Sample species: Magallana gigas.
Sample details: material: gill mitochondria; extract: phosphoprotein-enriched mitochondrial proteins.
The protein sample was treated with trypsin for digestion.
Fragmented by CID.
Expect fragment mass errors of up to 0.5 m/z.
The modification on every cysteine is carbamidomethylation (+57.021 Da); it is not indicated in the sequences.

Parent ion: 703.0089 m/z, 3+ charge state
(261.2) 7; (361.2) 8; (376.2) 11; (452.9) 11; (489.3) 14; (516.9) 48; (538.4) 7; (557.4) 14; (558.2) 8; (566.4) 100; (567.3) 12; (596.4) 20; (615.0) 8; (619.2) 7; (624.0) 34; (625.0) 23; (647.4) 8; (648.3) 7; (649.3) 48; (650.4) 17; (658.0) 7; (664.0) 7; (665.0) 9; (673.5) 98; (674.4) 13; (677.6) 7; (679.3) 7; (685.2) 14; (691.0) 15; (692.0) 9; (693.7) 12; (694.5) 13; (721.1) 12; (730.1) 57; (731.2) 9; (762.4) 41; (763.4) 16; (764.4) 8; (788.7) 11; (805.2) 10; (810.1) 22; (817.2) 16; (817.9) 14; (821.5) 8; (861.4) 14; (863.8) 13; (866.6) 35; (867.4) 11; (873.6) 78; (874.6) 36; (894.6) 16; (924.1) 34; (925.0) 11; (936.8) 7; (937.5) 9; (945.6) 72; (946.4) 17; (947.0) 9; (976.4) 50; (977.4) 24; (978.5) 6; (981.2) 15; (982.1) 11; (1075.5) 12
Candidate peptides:
1. YRPTEEQQVDVLCIDNK [0.99]
Modifications: only the fixed ones | Chemical formula: C89H143N25O32S | Share of listed intensity explained: 57% | Cleavages seen: 12 of 16 | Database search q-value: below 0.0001 | Measured neutral mass: 2106.005 Da | Residues whose order the peaks leave open: Y1-R2, P3-E5, E6-Q7
Interpreted peaks:
ion	m/z
y2	261.2
y3	376.2
b7++	452.9
y4	489.3
b8++	516.9
y9++	538.4
b9-H2O++	557.4
b9++	566.4
b10++	624.0
b5	647.4
y5	649.3
y5 M+1	650.4
b11++	673.5
b12++	730.1
y6	762.4
y6 M+1	763.4
b13++	810.1
y7	861.4
b14++	866.6
y15++	894.6
b15++	924.1
y8	976.4
y8 M+1	977.4
b16++	981.2
y9	1075.5